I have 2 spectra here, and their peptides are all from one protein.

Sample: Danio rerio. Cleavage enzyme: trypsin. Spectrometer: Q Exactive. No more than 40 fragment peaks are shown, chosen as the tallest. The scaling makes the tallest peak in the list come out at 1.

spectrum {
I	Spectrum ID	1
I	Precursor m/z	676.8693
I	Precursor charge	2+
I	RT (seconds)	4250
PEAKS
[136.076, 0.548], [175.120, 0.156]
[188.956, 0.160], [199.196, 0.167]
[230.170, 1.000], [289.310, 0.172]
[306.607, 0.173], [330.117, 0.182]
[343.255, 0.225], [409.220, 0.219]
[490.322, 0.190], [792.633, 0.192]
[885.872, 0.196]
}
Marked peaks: 136.076 is imm Y; 175.120 is y1; 230.170 is whole tag; 343.255 is b1; 409.220 is y3; 490.322 is b2
Putative IDs:
1. (tmt)-LFPLEDAYR (0.98)

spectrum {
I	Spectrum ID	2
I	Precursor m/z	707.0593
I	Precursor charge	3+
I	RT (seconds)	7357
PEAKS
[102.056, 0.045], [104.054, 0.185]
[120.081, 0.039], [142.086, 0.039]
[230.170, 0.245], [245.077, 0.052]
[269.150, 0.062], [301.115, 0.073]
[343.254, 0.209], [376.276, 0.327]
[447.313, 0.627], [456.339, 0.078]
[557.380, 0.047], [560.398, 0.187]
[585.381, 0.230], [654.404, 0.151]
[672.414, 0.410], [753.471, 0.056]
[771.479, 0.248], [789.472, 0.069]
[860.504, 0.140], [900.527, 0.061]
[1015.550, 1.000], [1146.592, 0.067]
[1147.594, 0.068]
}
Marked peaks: 102.056 is imm E; 104.054 is imm M; 230.170 is whole tag; 245.077 is internal-ED; 301.115 is internal-AND; 343.254 is b1; 376.276 is y1; 447.313 is y2; 456.339 is b2; 560.398 is y3; 585.381 is b3; 654.404 is b4-H2O; 672.414 is b4; 753.471 is b5-H2O; 771.479 is b5; 789.472 is y5; 860.504 is y6; 900.527 is b6; 1015.550 is b7; 1146.592 is b8; 1147.594 is b8 M+1
Putative IDs:
1. (tmt)-LLESVEDMLANDIAK(tmt) (0.99)

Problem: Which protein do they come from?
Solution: EH domain-containing protein 1 (ehd1b, Q66HW2).

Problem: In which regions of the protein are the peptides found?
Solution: LFPLEDAYR (32-40), LLESVEDMLANDIAK (377-391).

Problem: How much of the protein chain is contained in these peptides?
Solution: 24 of the 532 residues, or 5%.